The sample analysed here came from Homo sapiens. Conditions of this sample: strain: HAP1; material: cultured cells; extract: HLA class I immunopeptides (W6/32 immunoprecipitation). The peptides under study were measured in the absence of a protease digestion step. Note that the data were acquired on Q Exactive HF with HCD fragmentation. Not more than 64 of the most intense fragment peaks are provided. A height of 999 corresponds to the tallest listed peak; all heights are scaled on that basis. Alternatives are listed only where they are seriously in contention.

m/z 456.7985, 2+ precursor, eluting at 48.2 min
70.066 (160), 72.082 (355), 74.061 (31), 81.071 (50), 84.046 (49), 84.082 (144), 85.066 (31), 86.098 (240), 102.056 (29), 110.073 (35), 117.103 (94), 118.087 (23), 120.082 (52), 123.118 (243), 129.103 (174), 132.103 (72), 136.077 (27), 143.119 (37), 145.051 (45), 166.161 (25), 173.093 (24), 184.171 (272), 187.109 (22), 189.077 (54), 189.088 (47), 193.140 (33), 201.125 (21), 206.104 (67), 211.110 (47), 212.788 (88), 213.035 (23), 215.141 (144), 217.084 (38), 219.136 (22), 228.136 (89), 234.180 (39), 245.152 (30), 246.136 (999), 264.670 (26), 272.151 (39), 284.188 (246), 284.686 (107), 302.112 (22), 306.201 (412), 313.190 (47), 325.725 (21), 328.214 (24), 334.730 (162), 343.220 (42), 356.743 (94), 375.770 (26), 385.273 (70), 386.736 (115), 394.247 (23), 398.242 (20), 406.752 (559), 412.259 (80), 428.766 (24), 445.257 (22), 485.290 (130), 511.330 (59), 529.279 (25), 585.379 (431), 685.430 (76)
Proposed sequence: TILLPRTV
Estimated probability: 45%
Next best: TIILSGLPV, probability 15%; TILVIPGSL, probability 5%; other, probability 35%
Another sequence also explains some of the peaks.
Observed mass: 911.582 Da
Peak assignments (first sequence):
immonium P: 70.066
immonium V: 72.082
a1+: 74.061
immonium L/I: 86.098
y1+: 118.087
y2-H2O+: 201.125
b2+: 215.141
y2+: 219.136
y4-NH3++: 228.136
y5-H2O++: 284.188
y5-H2O++ iso1: 284.686
y5+: 585.379